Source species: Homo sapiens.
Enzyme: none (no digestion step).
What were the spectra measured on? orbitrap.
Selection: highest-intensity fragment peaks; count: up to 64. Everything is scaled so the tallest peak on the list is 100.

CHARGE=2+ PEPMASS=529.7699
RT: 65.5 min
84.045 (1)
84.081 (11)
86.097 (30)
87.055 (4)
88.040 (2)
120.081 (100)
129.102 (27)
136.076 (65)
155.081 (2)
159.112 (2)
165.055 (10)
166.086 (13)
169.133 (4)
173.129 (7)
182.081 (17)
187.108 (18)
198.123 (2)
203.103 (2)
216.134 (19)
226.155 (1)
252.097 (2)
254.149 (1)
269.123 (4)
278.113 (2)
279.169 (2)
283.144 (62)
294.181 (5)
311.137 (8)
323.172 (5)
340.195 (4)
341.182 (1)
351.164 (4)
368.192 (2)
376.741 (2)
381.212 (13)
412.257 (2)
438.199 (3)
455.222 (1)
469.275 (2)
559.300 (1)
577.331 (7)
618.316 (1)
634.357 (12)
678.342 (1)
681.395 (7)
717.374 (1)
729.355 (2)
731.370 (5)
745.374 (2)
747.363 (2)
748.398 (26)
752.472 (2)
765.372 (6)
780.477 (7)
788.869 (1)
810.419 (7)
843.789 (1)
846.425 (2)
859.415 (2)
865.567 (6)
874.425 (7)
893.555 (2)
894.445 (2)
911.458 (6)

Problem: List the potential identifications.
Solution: FYNGPVSKF
Confidence in the match: 0.99

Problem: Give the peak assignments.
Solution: 84.081 K-NH3 immonium, 87.055 N immonium, 120.081 F immonium, 136.076 Y immonium, 155.081 int. GP, 159.112 int. VS-CO, 166.086 y1, 187.108 int. VS, 198.123 int. SK-H2O, 216.134 int. SK, 254.149 int. GPV, 269.123 int. NGP, 278.113 int. YN, 283.144 a2, 294.181 y2, 311.137 b2, 341.182 int. GPVS, 368.192 int. NGPV, 381.212 y3, 412.257 int. PVSK, 577.331 y5, 634.357 y6, 731.370 y7-NH3, 748.398 y7, 911.458 y8

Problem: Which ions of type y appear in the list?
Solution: y1, y2, y3, y5, y6, y7 and y8.

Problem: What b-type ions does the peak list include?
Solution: b2.

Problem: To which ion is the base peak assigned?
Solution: The peak at m/z 120.081 comes from F immonium, that is, the immonium ion of phenylalanine.